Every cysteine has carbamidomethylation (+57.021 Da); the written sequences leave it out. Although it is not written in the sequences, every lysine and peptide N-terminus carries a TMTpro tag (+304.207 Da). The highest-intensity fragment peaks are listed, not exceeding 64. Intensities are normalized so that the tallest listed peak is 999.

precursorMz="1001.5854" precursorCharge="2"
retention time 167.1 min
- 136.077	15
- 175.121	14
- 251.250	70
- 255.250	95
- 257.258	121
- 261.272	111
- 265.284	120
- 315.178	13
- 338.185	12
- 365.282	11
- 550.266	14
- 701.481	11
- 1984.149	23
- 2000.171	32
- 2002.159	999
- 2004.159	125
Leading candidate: VALLNNPLSIIPDYR
Reliability: strong
Elemental formula: C86[13C]7H153N21[15N]2O25
Share of listed intensity explained: 60%
Backbone bonds with an ion: 4 of 14
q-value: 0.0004
Source protein: Nischarin (Nisch, A0A9J7EWY4)
Protein positions: 410-424
Residues the ladder does not order: V1-L4, N5-I11, P12-D13
Interpreted peaks: imm(Y) at 136.077, y1 at 175.121, y2 at 338.185, y4 at 550.266, b4 at 701.481, p at 2002.159

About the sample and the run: The sample was obtained from Cricetulus griseus. The digest was prepared with trypsin. Note that the instrument was timsTOF Pro.